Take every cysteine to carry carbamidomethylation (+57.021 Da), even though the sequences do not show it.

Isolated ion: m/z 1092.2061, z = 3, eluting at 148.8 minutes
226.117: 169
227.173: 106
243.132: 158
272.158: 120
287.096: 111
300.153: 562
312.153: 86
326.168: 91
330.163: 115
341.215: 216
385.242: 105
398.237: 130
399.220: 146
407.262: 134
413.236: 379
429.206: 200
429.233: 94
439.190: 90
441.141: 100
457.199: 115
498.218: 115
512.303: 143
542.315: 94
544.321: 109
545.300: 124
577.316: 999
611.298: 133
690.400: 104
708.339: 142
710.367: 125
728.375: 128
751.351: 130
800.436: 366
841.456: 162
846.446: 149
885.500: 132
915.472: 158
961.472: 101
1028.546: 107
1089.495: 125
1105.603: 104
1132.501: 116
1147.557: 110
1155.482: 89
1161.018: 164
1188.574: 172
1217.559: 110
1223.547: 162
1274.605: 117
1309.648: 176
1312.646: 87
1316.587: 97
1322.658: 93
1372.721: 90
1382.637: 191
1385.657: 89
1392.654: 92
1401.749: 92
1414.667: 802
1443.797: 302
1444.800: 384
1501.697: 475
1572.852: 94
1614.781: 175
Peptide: ADIIVSELLGSFGDNELSPECLDGAQHFLK
Confidence: 99%
Theoretical neutral mass: 3273.5864 Da | Explained intensity: 46% | Cleavages seen: 15 of 29 | Organism: Sparus aurata | Observed mass: 3273.596 Da | Order not shown by the fragments: A1-I3, S6-E7, S11-E16, P19-E20, L22-D23, G24-Q26, F28-K30
Labelled peaks:
y3 407.26
y4 544.32
y7 800.44
y9 1028.55
y10 1188.57
y12 1414.67
y13 1501.70
y13++ 751.35
y14 1614.78
y20++ 1132.50
y21++ 1161.02
y22++ 1217.56
b3 300.15
b4 413.24
b5 512.30
b7 728.38
b8 841.46
b7-H2O 710.37
a3 272.16
a4 385.24
internal II 227.17
internal EL 243.13
internal SEL-H2O 312.15
internal SEL 330.16
internal IVSE 429.23
Probably co-isolated: GGGDGIVSWGLADDEDMTLTHWNGMIFGPPK (3+, m/z 1091.84): b4 287.10, y3 341.22, y4 398.24, b6 457.20, y5 545.30, y8 846.45

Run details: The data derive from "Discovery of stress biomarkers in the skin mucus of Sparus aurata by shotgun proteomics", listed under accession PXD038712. The sample derives from Sparus aurata. Recorded for this sample: material: skin mucus; treatment: hypoxia. The peptides come from proteins digested with trypsin. Instrument = Q Exactive.